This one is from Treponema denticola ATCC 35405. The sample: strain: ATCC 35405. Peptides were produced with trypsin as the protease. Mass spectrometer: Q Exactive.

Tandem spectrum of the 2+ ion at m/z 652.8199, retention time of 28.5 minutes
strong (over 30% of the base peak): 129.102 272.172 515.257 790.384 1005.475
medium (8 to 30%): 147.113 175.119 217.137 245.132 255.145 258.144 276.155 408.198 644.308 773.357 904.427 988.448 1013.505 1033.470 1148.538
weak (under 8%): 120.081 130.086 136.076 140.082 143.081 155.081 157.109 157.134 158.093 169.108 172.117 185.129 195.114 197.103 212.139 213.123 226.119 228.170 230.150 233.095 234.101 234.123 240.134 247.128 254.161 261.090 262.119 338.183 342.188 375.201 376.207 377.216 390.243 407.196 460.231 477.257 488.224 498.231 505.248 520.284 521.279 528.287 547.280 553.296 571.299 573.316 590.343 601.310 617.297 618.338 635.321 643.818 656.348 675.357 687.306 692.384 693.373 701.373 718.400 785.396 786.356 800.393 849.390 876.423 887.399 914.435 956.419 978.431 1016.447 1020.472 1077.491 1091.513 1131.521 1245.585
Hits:
- RGAGYLGDNEPR - 99%
Molecular formula: C54H85N19O19
Bonds covered: 11 of 11
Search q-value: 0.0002
Observed mass: 1303.625 Da
Stretches of unproven order: none
Ion assignments: 136.076: immonium Y, 157.109: y1-H2O+, 158.093: y1-NH3+, 175.119: y1+, 197.103: b2-NH3+, 254.161: y2-H2O+, 255.145: y2-NH3+, 272.172: y2+, 338.183: b7++, 342.188: b4+, 477.257: a5+, 488.224: b5-NH3+, 498.231: y4-NH3+, 505.248: b5+, 515.257: y4+, 590.343: a6+, 601.310: b6-NH3+, 618.338: b6+, 643.818: precursor-H2O++, 644.308: precursor-NH3++, 675.357: b7+, 687.306: y6+, 773.357: b8-NH3+, 790.384: b8+, 800.393: y7+, 887.399: b9-NH3+, 904.427: b9+, 1005.475: a10+, 1016.447: b10-NH3+, 1020.472: y9+, 1033.470: b10+, 1091.513: y10+, 1148.538: y11+